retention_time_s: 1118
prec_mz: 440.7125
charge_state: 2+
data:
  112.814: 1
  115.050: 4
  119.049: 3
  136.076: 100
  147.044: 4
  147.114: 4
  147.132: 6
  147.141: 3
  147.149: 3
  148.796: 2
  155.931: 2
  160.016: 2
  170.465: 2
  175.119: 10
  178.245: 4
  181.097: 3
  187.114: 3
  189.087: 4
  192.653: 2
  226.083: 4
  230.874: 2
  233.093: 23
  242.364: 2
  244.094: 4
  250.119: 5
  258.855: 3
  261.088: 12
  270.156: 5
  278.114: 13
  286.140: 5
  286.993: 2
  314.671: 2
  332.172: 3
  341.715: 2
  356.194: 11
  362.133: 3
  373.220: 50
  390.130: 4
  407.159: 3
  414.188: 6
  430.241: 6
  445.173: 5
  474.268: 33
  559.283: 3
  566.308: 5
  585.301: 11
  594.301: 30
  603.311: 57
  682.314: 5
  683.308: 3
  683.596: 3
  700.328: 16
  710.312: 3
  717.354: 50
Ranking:
- YNETPTR: high, 99%
Modifications: none | Formula: C37H57N11O14 | Theoretical neutral mass: 879.4086 Da | Matched intensity: 69% | Cleavages seen: 5 of 6 | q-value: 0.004 | Source protein: Endolytic murein transglycosylase (mltG, Q8CYJ8) | Residues: 125-131 | Taxon: Streptococcus pneumoniae | Precursor neutral mass: 879.410 Da | Specificity: one end was not made by the enzyme
Peak annotations:
* 175.119 = y1 +R
* 373.220 = y3 +PT
* 474.268 = y4 +T
* 603.311 = y5 +E
* 717.354 = y6 +N
* 278.114 = b2 +YN
* 407.159 = b3 +E
* 356.194 = y3-17
* 585.301 = y5-18
* 700.328 = y6-17
* 261.088 = b2-17
* 390.130 = b3-17
* 250.119 = a2
* 226.083 = internal-NE-18
* 244.094 = internal-NE
* 136.076 = imm Y

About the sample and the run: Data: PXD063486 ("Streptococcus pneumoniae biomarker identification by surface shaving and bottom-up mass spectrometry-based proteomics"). The specimen is from Streptococcus pneumoniae. Surface proteomics of 11 genetically diverse clinical Streptococcus pneumoniae strains, selected by pan-genome analysis, to find species-specific protein and peptide biomarkers for diagnostics and treatment targets. Each strain was surface-shaved with trypsin in three biological replicates and analysed by label-free LC-MS/MS. The sample: strain: CCUG 17113; material: intact cells (surface-shaved peptides); medium: Columbia agar with 5% horse blood; time: 18 h (stationary phase); extract: trypsin surface shaving; method: Orbitrap Fusion Lumos, DDA. Enzyme: trypsin.